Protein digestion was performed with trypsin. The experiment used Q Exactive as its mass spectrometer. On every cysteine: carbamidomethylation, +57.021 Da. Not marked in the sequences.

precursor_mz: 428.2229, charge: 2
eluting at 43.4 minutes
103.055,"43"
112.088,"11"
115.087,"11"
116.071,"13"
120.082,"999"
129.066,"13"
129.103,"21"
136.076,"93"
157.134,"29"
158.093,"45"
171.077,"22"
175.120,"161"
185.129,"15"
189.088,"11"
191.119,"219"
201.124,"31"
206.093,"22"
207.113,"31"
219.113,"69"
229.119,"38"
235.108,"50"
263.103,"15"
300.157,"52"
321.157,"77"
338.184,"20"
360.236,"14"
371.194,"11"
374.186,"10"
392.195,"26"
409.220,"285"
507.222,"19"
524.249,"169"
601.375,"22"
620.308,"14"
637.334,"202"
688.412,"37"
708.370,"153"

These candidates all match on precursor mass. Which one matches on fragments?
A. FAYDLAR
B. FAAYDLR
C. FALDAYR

FALDAYR, listed as C. The matched b and y ions number 4 for A, 4 for B and 7 for C.

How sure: 99%
Annotation: imm F at 120.082, y3 at 409.220, a2 at 191.119, y5 at 637.334, y4 at 524.249, y1 at 175.120, y6 at 708.370, imm Y at 136.076, y2-NH3 at 321.157, b2 at 219.113, int(ALD) at 300.157, int(AY) at 235.108, y1-NH3 at 158.093, int(LD) at 229.119, int(LD-CO) at 201.124, int(AY-CO) at 207.113, int(AL-CO) at 157.134, y3-NH3 at 392.195, y2 at 338.184, y4-NH3 at 507.222, int(AL) at 185.129, y5-NH3 at 620.308, imm R-NH3 at 112.088, int(ALDA) at 371.194